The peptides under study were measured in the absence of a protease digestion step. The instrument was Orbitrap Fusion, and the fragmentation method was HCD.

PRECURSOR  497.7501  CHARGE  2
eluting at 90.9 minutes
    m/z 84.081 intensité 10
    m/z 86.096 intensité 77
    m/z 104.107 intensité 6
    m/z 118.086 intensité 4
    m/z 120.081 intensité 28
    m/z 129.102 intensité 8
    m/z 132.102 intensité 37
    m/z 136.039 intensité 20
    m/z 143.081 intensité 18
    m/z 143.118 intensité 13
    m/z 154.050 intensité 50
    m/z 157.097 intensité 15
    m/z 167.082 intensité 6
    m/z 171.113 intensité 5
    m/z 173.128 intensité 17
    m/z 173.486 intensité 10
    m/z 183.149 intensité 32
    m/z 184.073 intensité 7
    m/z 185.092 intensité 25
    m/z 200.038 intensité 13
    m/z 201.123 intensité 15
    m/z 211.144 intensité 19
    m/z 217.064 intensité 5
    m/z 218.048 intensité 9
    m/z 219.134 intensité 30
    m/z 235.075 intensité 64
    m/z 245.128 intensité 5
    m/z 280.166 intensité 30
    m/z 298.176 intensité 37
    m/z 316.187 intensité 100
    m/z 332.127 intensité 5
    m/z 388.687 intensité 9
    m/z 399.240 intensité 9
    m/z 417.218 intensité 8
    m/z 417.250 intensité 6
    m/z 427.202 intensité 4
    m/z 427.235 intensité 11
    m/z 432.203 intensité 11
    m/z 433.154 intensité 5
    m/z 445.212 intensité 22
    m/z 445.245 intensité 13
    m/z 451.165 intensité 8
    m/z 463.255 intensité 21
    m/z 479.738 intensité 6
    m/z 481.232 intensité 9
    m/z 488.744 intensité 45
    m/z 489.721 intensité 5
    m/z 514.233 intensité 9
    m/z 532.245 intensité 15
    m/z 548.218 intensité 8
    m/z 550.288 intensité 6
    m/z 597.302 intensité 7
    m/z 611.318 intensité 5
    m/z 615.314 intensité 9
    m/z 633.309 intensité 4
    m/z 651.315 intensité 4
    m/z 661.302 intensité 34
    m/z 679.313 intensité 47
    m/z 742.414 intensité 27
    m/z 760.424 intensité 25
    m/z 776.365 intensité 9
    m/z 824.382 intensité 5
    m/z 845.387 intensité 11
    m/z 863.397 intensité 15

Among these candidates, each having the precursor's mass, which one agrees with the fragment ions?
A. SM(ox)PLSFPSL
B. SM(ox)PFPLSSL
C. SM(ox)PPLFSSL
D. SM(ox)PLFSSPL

Option A, SM(ox)PLSFPSL. For the b and y ions, the match counts are 13 for A, 7 for B, 7 for C and 9 for D.

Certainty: very strong
Marked peaks:
y_1 132.102
y_2 219.134
y_3 316.187
y_4 463.255
y_5 550.288
y_7 760.424
b_2 235.075
b_3 332.127
b_4 445.212
b_5 532.245
b_6 679.313
b_7 776.365
b_8 863.397
y_2-H2O 201.123
y_3-H2O 298.176
y_4-H2O 445.245
y_7-H2O 742.414
b_2-H2O 217.064
b_4-H2O 427.202
b_5-H2O 514.233
b_6-CH4SO 615.314
b_6-H2O 661.302
b_8-H2O 845.387
a_4 417.218
a_6 651.315
p-H2O(2+) 488.744
PS-CO internal 157.097
PS-H2O internal 167.082
PL-CO internal 183.149
PS internal 185.092
PL internal 211.144
FP internal 245.128
L/I immonium 86.096
F immonium 120.081